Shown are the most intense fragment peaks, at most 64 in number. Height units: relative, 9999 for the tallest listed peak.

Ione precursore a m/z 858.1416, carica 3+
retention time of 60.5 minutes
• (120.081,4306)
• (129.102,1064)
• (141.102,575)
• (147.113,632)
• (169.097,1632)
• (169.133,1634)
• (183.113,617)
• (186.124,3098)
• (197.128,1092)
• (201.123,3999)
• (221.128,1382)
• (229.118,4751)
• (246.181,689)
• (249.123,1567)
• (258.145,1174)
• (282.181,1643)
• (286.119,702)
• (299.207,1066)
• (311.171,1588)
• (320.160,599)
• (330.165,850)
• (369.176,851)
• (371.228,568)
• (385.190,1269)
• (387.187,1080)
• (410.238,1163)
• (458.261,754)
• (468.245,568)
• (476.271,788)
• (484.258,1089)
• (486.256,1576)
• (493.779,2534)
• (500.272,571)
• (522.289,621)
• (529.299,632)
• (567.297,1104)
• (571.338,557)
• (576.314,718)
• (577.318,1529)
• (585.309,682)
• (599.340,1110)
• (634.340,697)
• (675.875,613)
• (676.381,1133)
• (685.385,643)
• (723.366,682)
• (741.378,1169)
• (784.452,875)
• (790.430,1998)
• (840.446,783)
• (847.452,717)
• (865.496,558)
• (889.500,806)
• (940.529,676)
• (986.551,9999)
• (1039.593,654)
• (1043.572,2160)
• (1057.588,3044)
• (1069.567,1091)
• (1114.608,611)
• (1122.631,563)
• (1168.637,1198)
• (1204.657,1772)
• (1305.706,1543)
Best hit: VETGVLK[Carbamidomethyl]PGMVVTFAPVNVTTEVK - more likely than not, 75%; or VETGVLKPGM[Carbamidomethyl]VVTFAPVNVTTEVK - less likely, 15%
Too few site-determining ions to place the modification firmly.
Measured neutral mass: 2571.403 Da
Marked peaks under the best match:
147.113,y1+
246.181,y2+
476.271,y4+
577.318,y5+
676.381,y6+
790.430,y7+
889.500,y8+
986.551,y9+
493.779,y9++
1057.588,y10+
529.299,y10++
1204.657,y11+
1305.706,y12+
229.118,b2+
330.165,b3+
387.187,b4+
486.256,b5+
599.340,b6+
784.452,b7+
1069.567,b10+
1168.637,b11+
129.102,y1-H2O+
458.261,y4-H2O+
369.176,b4-H2O+
468.245,b5-H2O+
576.314,b11-NH3++
675.875,b13-H2O++
201.123,a2+
141.102,int. AP-CO
169.097,int. AP
169.133,int. PV-CO
197.128,int. PV
221.128,int. TF-CO
249.123,int. TF
258.145,int. TGV
286.119,int. PGM
299.207,int. LK[Carbamidomethyl]
311.171,int. PVN
320.160,int. TFA
371.228,int. TGVL
385.190,int. PGMV
410.238,int. PVNV
484.258,int. PGMVV
585.309,int. PGMVVT
120.081,Imm-F

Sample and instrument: Species in the dataset: Homo sapiens and Mus musculus. The sample: strain: 4T1 (breast cancer cell line); material: exosomes from cell culture supernatant; extract: sequential ultracentrifugation, tryptic digest. Digestion: trypsin. Peptides were fragmented with HCD.